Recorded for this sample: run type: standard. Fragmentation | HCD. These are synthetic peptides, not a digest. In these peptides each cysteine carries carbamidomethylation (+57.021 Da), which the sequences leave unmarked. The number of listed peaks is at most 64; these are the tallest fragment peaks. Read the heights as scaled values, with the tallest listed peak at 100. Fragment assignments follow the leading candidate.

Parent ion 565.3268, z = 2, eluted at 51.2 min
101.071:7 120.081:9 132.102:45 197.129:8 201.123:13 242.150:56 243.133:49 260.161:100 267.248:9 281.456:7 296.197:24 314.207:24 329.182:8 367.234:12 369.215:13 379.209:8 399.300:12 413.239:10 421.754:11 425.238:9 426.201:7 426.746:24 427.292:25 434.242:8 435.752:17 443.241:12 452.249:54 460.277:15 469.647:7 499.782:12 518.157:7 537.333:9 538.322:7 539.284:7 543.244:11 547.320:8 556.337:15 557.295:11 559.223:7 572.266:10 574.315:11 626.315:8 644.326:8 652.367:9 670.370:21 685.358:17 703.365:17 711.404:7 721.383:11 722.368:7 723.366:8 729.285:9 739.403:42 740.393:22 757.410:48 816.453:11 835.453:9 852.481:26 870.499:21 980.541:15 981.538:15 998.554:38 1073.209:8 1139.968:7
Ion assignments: y1 +I at 132.102 | y2 +Q at 260.161 | y4 +SI at 460.277 | y5 +N at 574.315 | y6 +E at 703.365 | y7 +I at 816.453 | b2 +IS at 201.123 | b3 +I at 314.207 | b4 +I at 427.292 | b5 +E at 556.337 | b6 +N at 670.370 | b7 +S at 757.410 | b8 +I at 870.499 | b9 +Q at 998.554 | y2-H2O at 242.150 | y2-NH3 at 243.133 | y5-NH3 at 557.295 | y6-H2O at 685.358 | b3-H2O at 296.197 | b5-H2O at 538.322 | b6-H2O at 652.367 | b7-H2O at 739.403 | b7-NH3 at 740.393 | b8-H2O at 852.481 | b9-H2O at 980.541 | b9-NH3 at 981.538 | a4 at 399.300 | internal SIQ at 329.182 | immonium Q at 101.071
Ranking: {"ISIIENSIQI": "99%"}
PTMs: none
Elemental formula: C50H88N12O17
Intensity explained: 66%
Observed mass: 1128.639 Da